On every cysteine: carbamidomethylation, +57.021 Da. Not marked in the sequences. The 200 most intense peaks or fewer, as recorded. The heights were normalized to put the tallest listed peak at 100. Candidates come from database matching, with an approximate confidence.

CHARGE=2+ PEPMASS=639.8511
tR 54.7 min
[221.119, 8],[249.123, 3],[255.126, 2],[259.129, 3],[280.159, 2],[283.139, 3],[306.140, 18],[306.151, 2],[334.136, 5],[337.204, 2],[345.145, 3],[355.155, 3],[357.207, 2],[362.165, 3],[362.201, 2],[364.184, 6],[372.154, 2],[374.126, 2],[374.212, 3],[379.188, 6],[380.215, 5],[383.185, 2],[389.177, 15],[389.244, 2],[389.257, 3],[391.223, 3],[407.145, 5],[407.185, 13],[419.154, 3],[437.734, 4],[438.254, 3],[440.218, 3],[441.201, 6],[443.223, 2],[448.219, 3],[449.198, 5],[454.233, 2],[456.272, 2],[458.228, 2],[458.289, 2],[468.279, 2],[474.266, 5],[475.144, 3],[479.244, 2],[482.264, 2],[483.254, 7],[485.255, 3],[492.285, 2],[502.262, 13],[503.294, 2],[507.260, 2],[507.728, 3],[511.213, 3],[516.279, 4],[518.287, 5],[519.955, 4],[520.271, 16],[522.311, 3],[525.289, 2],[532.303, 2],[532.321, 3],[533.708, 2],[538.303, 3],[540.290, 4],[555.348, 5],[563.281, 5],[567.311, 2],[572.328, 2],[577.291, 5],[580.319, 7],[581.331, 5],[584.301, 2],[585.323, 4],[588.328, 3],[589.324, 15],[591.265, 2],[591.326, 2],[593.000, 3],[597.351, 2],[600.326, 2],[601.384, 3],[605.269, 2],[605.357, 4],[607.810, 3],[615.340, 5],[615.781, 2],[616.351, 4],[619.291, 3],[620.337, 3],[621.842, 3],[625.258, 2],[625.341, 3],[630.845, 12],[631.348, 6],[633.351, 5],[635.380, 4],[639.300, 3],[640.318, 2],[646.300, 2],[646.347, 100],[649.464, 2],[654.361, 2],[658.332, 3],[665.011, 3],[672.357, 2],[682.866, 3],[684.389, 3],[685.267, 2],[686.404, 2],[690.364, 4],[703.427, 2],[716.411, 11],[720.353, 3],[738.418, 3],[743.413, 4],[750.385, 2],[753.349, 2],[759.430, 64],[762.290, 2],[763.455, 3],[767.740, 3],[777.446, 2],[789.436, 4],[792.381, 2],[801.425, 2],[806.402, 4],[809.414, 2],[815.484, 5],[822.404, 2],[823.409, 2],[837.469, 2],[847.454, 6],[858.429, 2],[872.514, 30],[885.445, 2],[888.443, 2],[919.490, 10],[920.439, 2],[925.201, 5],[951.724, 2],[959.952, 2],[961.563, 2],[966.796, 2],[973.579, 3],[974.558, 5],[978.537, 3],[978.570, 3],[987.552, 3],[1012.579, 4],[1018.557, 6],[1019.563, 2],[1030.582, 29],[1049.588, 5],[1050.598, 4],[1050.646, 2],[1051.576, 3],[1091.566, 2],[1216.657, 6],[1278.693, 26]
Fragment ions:
b2+ 249.123
b3+ 306.140
y7++ 380.215
b4-H2O+ 389.177
y3+ 389.257
b4+ 407.185
b5-H2O+ 502.262
y4+ 518.287
b5+ 520.271
y11-H2O++ 580.319
y5+ 589.324
a6+ 605.357
b6-H2O+ 615.340
precursor-H2O++ 630.845
precursor-H2O++ isotope 631.348
b6+ 633.351
y6+ 646.347
b7-H2O+ 672.357
b7+ 690.364
b8-H2O+ 743.413
y7+ 759.430
y8+ 872.514
y9+ 973.579
y10-H2O+ 1012.579
y10+ 1030.582
precursor+ 1278.693
Candidates:
1. TFGTILGAEITR	98%
Bonds covered: 8 of 11 | Stretches of unproven order: T1-F2, I10-R12

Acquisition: Proteolysis was carried out with trypsin.